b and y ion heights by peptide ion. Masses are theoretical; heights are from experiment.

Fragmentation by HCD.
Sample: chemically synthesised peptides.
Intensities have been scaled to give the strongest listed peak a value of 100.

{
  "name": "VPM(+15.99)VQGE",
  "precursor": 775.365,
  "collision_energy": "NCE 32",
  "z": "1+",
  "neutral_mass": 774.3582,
  "masses": [148.060, 197.128, 333.140, 344.164, 432.209, 443.232, 571.291, 579.244, 628.312, 676.297],
  "heights": [3, 19, 23, 100, 15, 57, 36, 7, 7, 56],
  "ion": ["y1", "b2", "y3", "b3", "y4", "b4", "b5", "y5", "b6", "y6"]
}

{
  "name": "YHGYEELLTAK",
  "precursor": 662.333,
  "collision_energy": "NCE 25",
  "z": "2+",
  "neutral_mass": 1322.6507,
  "masses": [147.113, 218.150, 301.130, 319.198, 358.151, 432.282, 521.214, 545.366, 553.761, 580.801, 650.257, 674.408, 779.299, 803.451, 892.384, 966.514, 1005.468, 1023.536, 1106.515, 1177.552],
  "heights": [5, 6, 81, 9, 8, 3, 3, 4, 2, 73, 3, 3, 3, 7, 5, 8, 7, 100, 3, 3],
  "ion": ["y1", "y2", "b2", "y3", "b3", "y4", "b4", "y5", "b9++", "y10++", "b5", "y6", "b6", "y7", "b7", "y8", "b8", "y9", "b9", "b10"]
}

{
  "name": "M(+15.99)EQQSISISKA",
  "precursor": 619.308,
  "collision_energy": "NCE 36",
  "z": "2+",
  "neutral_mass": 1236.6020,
  "masses": [218.150, 277.085, 305.182, 405.144, 418.266, 505.298, 533.202, 618.382, 620.234, 705.414, 733.319, 820.351, 833.473, 961.531, 1090.574],
  "heights": [59, 47, 100, 62, 22, 77, 20, 19, 14, 41, 2, 4, 24, 19, 8],
  "ion": ["y2", "b2", "y3", "b3", "y4", "y5", "b4", "y6", "b5", "y7", "b6", "b7", "y8", "y9", "y10"]
}

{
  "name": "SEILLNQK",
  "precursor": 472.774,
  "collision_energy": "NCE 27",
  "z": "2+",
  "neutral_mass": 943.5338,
  "masses": [147.113, 217.082, 275.171, 308.195, 330.166, 364.737, 389.214, 443.250, 502.298, 615.382, 728.466, 857.509],
  "heights": [3, 100, 7, 3, 34, 10, 30, 8, 65, 96, 95, 2],
  "ion": ["y1", "b2", "y2", "y5++", "b3", "y6++", "y3", "b4", "y4", "y5", "y6", "y7"]
}

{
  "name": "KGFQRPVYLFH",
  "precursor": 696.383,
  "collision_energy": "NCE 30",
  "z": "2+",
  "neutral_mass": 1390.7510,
  "masses": [156.077, 303.145, 407.240, 416.229, 488.772, 545.314, 579.293, 603.825, 617.352, 618.848, 632.335, 775.414, 813.473, 976.536, 1089.620, 1236.689, 1263.663],
  "heights": [100, 30, 1, 5, 5, 12, 3, 2, 6, 12, 5, 2, 4, 6, 16, 26, 2],
  "ion": ["y1", "y2", "b7++", "y3", "b8++", "b9++", "y4", "y9++", "b5", "b10++", "y10++", "y6", "b7", "b8", "b9", "b10", "y10"]
}

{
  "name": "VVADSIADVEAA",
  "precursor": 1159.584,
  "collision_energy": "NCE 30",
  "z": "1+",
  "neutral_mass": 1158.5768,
  "masses": [199.144, 270.181, 290.135, 385.208, 472.240, 585.324, 656.361, 771.388, 870.457, 999.499],
  "heights": [45, 23, 7, 72, 75, 66, 22, 100, 16, 7],
  "ion": ["b2", "b3", "y3", "b4", "b5", "b6", "b7", "b8", "b9", "b10"]
}

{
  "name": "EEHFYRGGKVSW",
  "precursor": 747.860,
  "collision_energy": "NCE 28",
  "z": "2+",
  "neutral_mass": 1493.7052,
  "masses": [205.097, 292.129, 396.151, 543.220, 552.765, 602.299, 618.817, 645.815, 683.339, 789.437, 862.384, 952.500, 976.427, 1099.568, 1104.522, 1203.591, 1236.627],
  "heights": [28, 61, 44, 28, 56, 94, 100, 83, 22, 11, 6, 39, 6, 50, 28, 28, 11],
  "ion": ["y1", "y2", "b3", "b4", "b9++", "b10++", "y10++", "b11++", "y11++", "y7", "b6", "y8", "b8", "y9", "b9", "b10", "y10"]
}